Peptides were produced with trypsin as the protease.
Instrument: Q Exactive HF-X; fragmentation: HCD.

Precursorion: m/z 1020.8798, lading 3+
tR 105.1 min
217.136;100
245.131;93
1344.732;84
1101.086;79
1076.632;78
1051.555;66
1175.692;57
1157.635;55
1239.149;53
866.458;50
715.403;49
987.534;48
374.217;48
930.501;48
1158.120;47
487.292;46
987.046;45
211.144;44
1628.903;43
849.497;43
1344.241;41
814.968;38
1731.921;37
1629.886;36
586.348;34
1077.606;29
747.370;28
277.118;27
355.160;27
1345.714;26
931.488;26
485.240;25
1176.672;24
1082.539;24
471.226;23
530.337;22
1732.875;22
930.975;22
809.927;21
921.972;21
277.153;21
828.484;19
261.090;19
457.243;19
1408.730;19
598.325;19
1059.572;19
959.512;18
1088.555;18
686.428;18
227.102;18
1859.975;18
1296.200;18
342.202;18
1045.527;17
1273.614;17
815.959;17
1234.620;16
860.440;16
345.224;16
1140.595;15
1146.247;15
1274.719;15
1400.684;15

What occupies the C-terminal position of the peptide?
Lysine (K).

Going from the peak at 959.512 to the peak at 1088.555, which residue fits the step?
That is a gap of 129.043, so it matches glutamate (E) (residue mass 129.043).

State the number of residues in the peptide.
It has 27 residues.

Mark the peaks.
530.337 y4, 686.428 y6 +GV, 849.497 y7 +Y, 1076.632 y10 +GGI, 1175.692 y11 +V, 1628.903 y15, 814.968 y15^2, 1731.921 y16 +C, 866.458 y16^2, 1859.975 y17 +Q, 930.501 y17^2, 987.046 y18^2 +I, 1051.555 y19^2 +E, 1101.086 y20^2 +V, 1157.635 y21^2 +L, 1239.149 y22^2 +Y, 1344.241 y24^2 +PI, 1408.730 y25^2 +E, 245.131 b2 +LM, 471.226 b4 +EP, 747.370 b6 +IY, 959.512 b8 +LV, 1088.555 b9 +E, 921.972 y17-NH3^2, 217.136 a2, 211.144 int. PI, 227.102 int. EP, 261.090 int. ME, 277.153 int. IY, 342.202 int. LVE, 355.160 int. PEQ, 487.292 int. PIYL, 715.403 int. PIYLVE, 1344.732 y24^2 iso1

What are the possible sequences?
LMEPIYLVEIQCPEQVVGGIYGVLNRK
Match confidence: firm

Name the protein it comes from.
Elongation factor 2 (EEF2, P13639), residues 740 to 766.

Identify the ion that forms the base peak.
m/z 217.136 is due to a2, that is, the first 2 residues (LM), charge 1+, minus CO.

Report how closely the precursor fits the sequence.
The calculated value is m/z 1020.8802, and the resulting error is -0.4 ppm.